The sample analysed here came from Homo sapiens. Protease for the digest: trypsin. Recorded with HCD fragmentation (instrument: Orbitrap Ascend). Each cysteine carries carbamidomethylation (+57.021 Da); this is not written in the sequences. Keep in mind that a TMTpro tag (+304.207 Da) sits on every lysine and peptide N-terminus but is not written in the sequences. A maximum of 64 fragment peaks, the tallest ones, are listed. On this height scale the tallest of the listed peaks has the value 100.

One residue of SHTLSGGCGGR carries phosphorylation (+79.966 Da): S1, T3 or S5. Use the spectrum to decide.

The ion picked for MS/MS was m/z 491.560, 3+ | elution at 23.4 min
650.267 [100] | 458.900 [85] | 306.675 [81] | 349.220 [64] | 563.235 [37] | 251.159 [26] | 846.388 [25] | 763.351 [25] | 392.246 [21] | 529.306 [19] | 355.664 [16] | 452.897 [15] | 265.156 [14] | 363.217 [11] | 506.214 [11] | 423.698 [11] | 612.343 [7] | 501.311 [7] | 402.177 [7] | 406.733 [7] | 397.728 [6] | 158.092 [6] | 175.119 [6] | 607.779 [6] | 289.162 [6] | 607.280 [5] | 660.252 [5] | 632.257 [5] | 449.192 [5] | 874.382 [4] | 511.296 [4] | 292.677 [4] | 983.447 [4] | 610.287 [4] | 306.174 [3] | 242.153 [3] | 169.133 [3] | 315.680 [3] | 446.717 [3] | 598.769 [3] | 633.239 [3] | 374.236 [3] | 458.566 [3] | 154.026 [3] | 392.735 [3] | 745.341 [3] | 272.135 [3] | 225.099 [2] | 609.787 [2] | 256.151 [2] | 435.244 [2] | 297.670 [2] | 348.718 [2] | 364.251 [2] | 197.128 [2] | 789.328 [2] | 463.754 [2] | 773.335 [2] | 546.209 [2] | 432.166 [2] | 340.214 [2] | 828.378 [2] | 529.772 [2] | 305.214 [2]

T3 fits b2(2+) at 265.156, b1 at 392.246 and b2 at 529.306; the alternative, S1, fails to. Take b3(2+) at 355.664, y7 at 650.267 and y8 at 763.351: this evidence fits T3 and not S5. T3 is the site: SHT[Phospho]LSGGCGGR.

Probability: 0.99
Identified fragments:
158.092: y1-NH3
175.119: y1
225.099: y4(2+)
256.151: b2-H2O(2+)
265.156: b2(2+)
272.135: y3-NH3
289.162: y3
305.214: cleaved tag
306.675: b3-H3PO4(2+)
355.664: b3(2+)
363.217: b4-H3PO4(2+)
364.251: a1
392.246: b1
406.733: b5-H3PO4(2+)
423.698: y9-H3PO4(2+)
432.166: y4-NH3
435.244: b6-H3PO4(2+)
446.717: b5-H2O(2+)
449.192: y4
458.900: p-H3PO4(3+)
463.754: b7-H3PO4(2+)
501.311: a2
506.214: y5
511.296: b2-H2O
529.306: b2
546.209: y6-NH3
563.235: y6
612.343: b3-H3PO4
632.257: y7-H2O
633.239: y7-NH3
650.267: y7
745.341: y8-H2O
763.351: y8
846.388: y9-H3PO4
983.447: y10-H3PO4